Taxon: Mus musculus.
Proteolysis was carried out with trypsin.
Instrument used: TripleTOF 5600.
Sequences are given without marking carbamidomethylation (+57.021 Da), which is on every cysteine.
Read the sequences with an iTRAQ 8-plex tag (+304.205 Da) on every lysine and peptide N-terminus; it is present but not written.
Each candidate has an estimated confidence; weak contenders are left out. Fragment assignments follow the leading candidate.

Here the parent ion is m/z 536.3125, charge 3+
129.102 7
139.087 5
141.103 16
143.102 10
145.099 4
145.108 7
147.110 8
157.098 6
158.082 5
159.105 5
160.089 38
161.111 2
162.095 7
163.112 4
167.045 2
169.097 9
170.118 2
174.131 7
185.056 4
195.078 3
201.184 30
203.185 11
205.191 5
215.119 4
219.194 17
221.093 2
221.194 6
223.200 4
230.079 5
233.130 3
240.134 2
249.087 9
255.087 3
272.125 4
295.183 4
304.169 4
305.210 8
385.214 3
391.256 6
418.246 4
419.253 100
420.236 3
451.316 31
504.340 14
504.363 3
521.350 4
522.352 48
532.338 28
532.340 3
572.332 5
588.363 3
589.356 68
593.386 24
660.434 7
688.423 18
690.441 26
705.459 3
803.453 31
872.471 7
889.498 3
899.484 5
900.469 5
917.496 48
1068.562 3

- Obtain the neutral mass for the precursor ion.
  It is 1605.916 Da, since (m/z − 1.00728) × 3 gives that value.

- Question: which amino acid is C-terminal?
  K, lysine.

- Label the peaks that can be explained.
  129.102 internal GV-CO, 141.103 internal PA-CO, 157.098 internal GV, 169.097 internal PA, 240.134 internal PAA, 305.210 intact tag, 391.256 a1, 419.253 b1, 451.316 y1, 504.340 a2, 522.352 y2, 532.340 b2, 572.332 b3-NH3, 589.356 b3, 593.386 y3, 660.434 a4, 688.423 b4, 690.441 y4, 803.453 b5, 889.498 a6, 899.484 b6-H2O, 900.469 b6-NH3, 917.496 b6, 1068.562 b8-NH3

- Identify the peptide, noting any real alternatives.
  NIGVDNPAAK
Match probability: 99%
Alternatives: none found